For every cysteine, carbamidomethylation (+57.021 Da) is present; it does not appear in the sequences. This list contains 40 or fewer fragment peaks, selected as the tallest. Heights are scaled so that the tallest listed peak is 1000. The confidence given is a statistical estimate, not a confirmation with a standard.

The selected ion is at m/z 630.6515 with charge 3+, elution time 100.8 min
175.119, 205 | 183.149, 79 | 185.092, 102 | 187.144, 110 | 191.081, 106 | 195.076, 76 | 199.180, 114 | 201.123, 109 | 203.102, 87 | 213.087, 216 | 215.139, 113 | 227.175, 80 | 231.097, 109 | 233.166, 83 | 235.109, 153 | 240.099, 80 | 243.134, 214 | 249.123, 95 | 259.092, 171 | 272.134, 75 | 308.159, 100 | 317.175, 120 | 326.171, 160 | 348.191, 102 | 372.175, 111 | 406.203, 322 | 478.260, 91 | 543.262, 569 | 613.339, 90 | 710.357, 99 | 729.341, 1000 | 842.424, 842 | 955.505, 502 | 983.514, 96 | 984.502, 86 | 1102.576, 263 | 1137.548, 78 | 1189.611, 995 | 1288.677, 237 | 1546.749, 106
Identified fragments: 175.12 y1, 187.14 internal TL-CO, 199.18 internal LL-CO, 203.10 a2, 213.09 b2-H2O, 215.14 internal TL, 227.18 internal LL, 231.10 b2, 235.11 internal SF, 243.13 internal LE, 259.09 internal EE, 272.13 y5^2, 326.17 b3-H2O, 348.19 internal SFL, 372.18 internal LEE, 406.20 y4, 478.26 y8^2, 543.26 y5, 729.34 y6, 842.42 y7, 955.51 y8, 1102.58 y9, 1189.61 y10, 1288.68 y11, 1546.75 y13
Rank 1: ETLEEVSFLLWHSSGR [99%]
Share of listed intensity explained: 83%
Bond coverage: 11 of 15
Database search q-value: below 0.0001
Observed mass: 1888.933 Da

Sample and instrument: Conditions of this sample: organism: Cuerna striata; material: spermatostyles (pooled from several males); extract: SDS-PAGE gel slice, in-gel tryptic digest; fraction: gel slice 2. The enzyme used for digestion was trypsin. Acquisition was done on Orbitrap Fusion Lumos.